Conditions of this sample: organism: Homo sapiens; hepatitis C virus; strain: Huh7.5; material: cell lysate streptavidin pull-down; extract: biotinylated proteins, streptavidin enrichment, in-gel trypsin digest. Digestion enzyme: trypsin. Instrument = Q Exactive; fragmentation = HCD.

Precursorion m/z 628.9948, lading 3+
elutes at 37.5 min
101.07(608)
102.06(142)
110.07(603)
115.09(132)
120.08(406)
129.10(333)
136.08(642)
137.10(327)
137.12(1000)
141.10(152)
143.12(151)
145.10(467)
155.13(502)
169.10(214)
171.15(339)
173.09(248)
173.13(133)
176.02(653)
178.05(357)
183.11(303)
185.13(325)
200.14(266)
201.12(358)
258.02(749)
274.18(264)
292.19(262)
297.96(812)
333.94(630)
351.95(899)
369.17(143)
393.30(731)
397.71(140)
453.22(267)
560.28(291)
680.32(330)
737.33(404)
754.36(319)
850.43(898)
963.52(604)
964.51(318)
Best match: QVK(+8.01)EM(+15.99)NPALGIDC(+57.02)LHK(+8.01)
Estimated confidence: good
Mods: a heavy SILAC label on K3, oxidation on M5, carbamidomethylation on C13 and a heavy SILAC label on K16
Elemental formula: C67[13C]12H133N19[15N]4O25S2
Theoretical neutral mass: 1883.9568 Da
Precursor mass error: +3.0 ppm
Explained intensity: 40%
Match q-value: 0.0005
Observed mass: 1883.963 Da
Stretches of unproven order: Q1-N6, P7-A8, G10-I11, D12-L14
Annotation:
- y1, 155.13
- y2, 292.19
- y5, 680.32
- y7, 850.43
- y8, 963.52
- b6, 754.36
- y1-H2O, 137.12
- y2-H2O, 274.18
- b6-NH3, 737.33
- b6-NH3++, 369.17
- b8-NH3++, 453.22
- a1, 101.07
- a2, 200.14
- imm E, 102.06
- imm H, 110.07